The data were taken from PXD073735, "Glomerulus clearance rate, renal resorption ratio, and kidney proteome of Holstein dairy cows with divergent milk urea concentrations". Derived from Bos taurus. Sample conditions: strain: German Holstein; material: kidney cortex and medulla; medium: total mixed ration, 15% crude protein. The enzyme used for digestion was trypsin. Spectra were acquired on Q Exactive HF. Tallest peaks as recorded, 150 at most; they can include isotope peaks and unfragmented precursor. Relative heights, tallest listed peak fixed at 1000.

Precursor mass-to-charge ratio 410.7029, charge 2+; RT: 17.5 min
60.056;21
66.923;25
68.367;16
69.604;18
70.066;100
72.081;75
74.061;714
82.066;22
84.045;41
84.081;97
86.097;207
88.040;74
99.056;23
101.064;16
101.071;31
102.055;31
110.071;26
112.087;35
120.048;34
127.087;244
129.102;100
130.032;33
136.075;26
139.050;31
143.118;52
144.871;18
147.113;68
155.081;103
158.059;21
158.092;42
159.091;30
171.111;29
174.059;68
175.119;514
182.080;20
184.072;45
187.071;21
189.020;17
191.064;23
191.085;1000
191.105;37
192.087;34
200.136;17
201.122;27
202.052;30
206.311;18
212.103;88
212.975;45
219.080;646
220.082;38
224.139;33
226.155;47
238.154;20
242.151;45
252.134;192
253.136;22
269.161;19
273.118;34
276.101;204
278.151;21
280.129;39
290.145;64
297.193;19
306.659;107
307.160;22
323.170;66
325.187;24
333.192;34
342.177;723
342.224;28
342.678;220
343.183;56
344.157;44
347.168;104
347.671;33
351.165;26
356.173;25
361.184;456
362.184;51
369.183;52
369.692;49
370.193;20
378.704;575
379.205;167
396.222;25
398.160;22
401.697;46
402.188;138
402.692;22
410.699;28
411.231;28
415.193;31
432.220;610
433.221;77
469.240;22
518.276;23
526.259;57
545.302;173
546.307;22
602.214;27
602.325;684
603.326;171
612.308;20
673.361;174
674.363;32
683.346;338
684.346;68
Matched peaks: 175.119 (y1) | 290.145 (y2) | 361.184 (y3) | 432.220 (y4) | 545.302 (y5) | 602.325 (y6) | 673.361 (y7) | 219.080 (b2) | 276.101 (b3) | 158.092 (y1-NH3) | 273.118 (y2-NH3) | 344.157 (y3-NH3) | 415.193 (y4-NH3) | 155.081 (b2-CH4SO) | 212.103 (b3-CH4SO) | 325.187 (b4-CH4SO) | 396.222 (b5-CH4SO) | 120.048 (a1) | 191.085 (a2) | 378.704 (p-CH4SO^2) | 401.697 (p-H2O^2) | 402.188 (p-NH3^2) | 410.699 (p^2) | 143.118 (GL-CO internal) | 171.111 (GL internal) | 187.071 (AD internal) | 242.151 (AGL internal) | 86.097 (Imm-L/I) | 88.040 (Imm-D) | 112.087 (Imm-R-NH3) | 192.087 (a2 13C) | 220.082 (b2 13C) | 362.184 (y3 13C) | 379.205 (p-CH4SO^2 13C) | 402.692 (p-NH3^2 13C) | 433.221 (y4 13C) | 546.307 (y5 13C) | 603.326 (y6 13C) | 674.363 (y7 13C)
Proposed sequence: M(ox)AGLAADR
Confidence: firm, 99%
Elemental formula: C32H57N11O12S
Precursor mass error: +0.4 ppm
Share of listed intensity explained: 59%
Cleavages seen: 7 of 7
Protein: Carnosine dipeptidase 1 (CNDP1, F1MWP9)
Position in protein: 77-84
Neutral mass: 819.391 Da